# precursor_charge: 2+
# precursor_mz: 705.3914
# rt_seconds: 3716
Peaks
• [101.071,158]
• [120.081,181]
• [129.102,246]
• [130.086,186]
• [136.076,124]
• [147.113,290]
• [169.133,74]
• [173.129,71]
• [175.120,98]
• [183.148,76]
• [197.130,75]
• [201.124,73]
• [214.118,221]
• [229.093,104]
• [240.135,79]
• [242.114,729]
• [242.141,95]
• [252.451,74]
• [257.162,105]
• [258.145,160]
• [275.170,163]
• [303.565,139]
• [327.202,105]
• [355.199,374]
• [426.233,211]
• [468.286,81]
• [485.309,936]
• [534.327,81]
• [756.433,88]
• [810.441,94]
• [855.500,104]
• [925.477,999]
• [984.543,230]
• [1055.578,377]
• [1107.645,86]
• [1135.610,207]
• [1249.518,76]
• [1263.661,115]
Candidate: [Formyl]-NVLAEVRDPLQK, 90%
Modified residues: formylation on the N-terminus
Precursor error: +0.6 ppm
Intensity explained: 80%
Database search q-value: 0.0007
Protein match: Apoptosis-associated speck-like protein containing a CARD (PYCARD, Q8HXK9)
Species: Bos taurus
Order taken from the database: N1-V2, P9-L10
Marked peaks: [(101.071, "imm Q"), (129.102, "y1-H2O"), (130.086, "y1-NH3"), (147.113, "y1"), (214.118, "a2"), (242.114, "b2"), (257.162, "y2-H2O"), (258.145, "y2-NH3"), (275.170, "y2"), (327.202, "a3"), (355.199, "b3"), (426.233, "b4"), (468.286, "y4-NH3"), (485.309, "y4"), (756.433, "y6"), (810.441, "b7"), (855.500, "y7"), (925.477, "b8"), (984.543, "y8"), (1055.578, "y9"), (1135.610, "b10"), (1263.661, "b11")]

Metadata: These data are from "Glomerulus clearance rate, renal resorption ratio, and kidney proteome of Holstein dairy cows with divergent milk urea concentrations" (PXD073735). The sample was obtained from Bos taurus. Recorded for this sample: strain: German Holstein; material: kidney cortex and medulla; medium: total mixed ration, 15% crude protein. Digestion of the proteins employed trypsin. These spectra were measured on Q Exactive HF.